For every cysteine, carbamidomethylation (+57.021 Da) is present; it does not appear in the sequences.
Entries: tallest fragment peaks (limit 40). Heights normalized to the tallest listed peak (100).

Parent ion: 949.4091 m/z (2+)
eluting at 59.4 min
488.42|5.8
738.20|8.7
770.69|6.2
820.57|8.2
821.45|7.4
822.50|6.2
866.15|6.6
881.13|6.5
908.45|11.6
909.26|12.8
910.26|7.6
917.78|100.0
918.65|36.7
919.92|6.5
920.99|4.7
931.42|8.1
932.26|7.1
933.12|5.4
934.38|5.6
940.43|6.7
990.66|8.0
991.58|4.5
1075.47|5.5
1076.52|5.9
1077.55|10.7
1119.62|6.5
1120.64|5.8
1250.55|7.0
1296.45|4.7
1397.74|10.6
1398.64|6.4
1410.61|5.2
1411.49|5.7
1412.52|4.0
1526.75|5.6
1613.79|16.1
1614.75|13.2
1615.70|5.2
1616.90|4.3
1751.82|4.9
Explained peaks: 488.42 is y4, 881.13 is y14 2+, 908.45 is b7, 940.43 is p-H2O 2+, 990.66 is y8, 991.58 is y8 isotope, 1119.62 is y9, 1120.64 is y9 isotope, 1250.55 is y10, 1397.74 is y11, 1398.64 is y11 isotope, 1410.61 is b11, 1411.49 is b11 isotope, 1526.75 is y12, 1613.79 is y13, 1614.75 is y13 isotope, 1751.82 is b14
Assignment: HM[Oxidation]SEFMECNLDELVK, probability 0.99
Modifications: oxidation on M2 | Monoisotopic mass: 1896.8056 Da | Intensity explained: 32% | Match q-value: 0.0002 | Taxon: Mus musculus | Precursor neutral mass: 1896.804 Da

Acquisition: The sample was taken from Mus musculus. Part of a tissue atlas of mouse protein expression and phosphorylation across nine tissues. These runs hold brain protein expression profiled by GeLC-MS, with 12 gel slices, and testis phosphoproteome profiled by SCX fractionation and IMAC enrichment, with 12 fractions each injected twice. Conditions of this sample: run type: fraction series; material: brain; extract: whole proteome, in-gel tryptic digest; fraction: 10. Proteolysis was carried out with trypsin. MS instrument: LTQ Orbitrap | fragmentation: CID. Fragment masses are of low resolution, good to about 0.5 m/z.